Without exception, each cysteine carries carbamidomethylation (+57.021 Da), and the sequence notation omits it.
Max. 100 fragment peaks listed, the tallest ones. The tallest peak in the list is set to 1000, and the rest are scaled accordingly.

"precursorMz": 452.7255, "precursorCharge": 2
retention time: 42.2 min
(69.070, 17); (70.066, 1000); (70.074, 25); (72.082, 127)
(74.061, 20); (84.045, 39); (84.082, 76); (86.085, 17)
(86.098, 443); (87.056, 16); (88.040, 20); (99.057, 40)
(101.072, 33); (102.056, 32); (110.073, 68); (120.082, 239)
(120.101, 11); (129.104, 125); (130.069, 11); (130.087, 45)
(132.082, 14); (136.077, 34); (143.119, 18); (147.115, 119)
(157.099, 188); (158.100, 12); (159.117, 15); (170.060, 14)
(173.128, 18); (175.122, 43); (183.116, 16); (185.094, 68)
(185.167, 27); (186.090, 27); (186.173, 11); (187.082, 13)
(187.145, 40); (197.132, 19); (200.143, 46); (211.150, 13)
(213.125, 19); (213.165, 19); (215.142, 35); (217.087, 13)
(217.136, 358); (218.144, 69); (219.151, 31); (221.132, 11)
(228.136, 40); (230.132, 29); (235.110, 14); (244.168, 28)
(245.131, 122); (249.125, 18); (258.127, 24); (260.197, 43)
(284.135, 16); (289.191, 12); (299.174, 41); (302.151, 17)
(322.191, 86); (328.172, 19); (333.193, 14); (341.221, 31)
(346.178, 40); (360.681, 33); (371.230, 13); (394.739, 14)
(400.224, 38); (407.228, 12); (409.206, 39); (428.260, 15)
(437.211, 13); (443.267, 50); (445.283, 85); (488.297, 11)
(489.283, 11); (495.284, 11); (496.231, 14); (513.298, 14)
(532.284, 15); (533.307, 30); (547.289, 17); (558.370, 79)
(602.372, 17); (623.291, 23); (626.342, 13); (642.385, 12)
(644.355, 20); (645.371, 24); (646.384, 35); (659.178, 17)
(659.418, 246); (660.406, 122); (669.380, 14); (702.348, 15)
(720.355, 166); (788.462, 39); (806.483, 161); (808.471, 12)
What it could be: {"SPPWDFR": "80%"}
Precursor neutral mass: 903.436 Da
Peak assignments:
* 70.066 = P immonium
* 88.040 = D immonium
* 120.082 = F immonium
* 157.099 = a2+
* 175.122 = y1+
* 185.094 = b2+
* 322.191 = y2+
* 360.681 = y5++
* 409.206 = y6++
* 623.291 = y4+
* 702.348 = y5-H2O+
* 720.355 = y5+

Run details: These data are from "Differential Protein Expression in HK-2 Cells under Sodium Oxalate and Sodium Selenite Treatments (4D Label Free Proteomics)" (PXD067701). The sample was obtained from Homo sapiens. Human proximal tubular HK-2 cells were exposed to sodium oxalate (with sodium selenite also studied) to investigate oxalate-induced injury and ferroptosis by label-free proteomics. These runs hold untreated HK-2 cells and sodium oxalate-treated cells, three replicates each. Sample conditions: strain: HK-2; material: cells; treatment: sodium oxalate. Digested with trypsin. Spectra from Q Exactive, fragmentation method HCD.